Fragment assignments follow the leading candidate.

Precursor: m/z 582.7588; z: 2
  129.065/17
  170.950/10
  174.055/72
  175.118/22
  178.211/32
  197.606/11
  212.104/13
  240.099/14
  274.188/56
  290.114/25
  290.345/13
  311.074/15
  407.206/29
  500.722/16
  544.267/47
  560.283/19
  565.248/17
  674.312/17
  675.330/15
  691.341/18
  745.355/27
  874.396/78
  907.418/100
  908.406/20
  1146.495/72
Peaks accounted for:
175.12	y1
240.10	b2-H2O
407.21	y3
544.27	y4
674.31	y5-NH3
691.34	y5
907.42	y7
Candidate sequences:
  EQSEFHTMR (0.99)
Modifications: none | Calculated mass: 1163.5030 Da | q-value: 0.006 | Protein match: Uncharacterized protein LOC113508089 (LOC113508089, A0A7E5X397) | Residues: 448-456 | Organism: Trichoplusia ni | Measured neutral mass: 1163.503 Da | Residues the ladder does not order: E1-Q2, S3-E4, T7-M8

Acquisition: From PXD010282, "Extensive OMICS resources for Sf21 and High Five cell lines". Species in the dataset: Spodoptera frugiperda and Trichoplusia ni. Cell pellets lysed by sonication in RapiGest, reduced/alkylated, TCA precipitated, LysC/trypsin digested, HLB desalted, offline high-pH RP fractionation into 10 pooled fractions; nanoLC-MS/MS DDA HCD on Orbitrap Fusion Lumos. Experimental condition: strain: High Five; material: cells; extract: tryptic peptides, high pH reversed-phase prefractionated; method: MaxQuant Andromeda peak list, HCD FTMS. Proteolysis: trypsin. Multiply charged fragments may be listed at their singly charged m/z, since the data were charge-deconvoluted.